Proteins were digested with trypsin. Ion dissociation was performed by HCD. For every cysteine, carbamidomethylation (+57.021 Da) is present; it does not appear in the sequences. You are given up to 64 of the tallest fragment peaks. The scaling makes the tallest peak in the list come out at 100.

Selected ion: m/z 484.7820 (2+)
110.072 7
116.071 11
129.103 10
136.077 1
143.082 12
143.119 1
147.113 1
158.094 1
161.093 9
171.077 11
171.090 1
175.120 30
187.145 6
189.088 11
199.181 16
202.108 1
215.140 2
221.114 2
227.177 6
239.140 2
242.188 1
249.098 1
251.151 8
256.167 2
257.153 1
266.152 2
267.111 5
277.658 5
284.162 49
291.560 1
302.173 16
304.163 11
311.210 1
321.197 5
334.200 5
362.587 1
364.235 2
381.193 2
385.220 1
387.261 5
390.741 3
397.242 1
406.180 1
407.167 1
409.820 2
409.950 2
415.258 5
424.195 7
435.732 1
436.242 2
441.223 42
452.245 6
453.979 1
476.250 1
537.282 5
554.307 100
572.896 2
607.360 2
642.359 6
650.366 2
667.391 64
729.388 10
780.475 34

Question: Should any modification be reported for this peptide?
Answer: Nope.

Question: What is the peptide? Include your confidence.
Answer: STLIIHER (confidence 0.95)

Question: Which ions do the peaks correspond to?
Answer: y4 554.307, y5 667.391, b3-H2O 284.162, y3 441.223, y6 780.475, y1 175.120, b3 302.173, int LI-CO 199.181, b2 189.088, y2 304.163, b2-H2O 171.077, a2 161.093, int IH 251.151, H immonium 110.072, y3-NH3 424.195, int LI 227.177, int TL-CO 187.145, b4 415.258, y4^2+ 277.658, a4 387.261, y4-NH3 537.282, y5^2+ 334.200, int HE 267.111, y6^2+ 390.741, int TL 215.140, int IIH 364.235, y5-NH3 650.366, y1-NH3 158.094, int HE-H2O 249.098, b4-H2O 397.242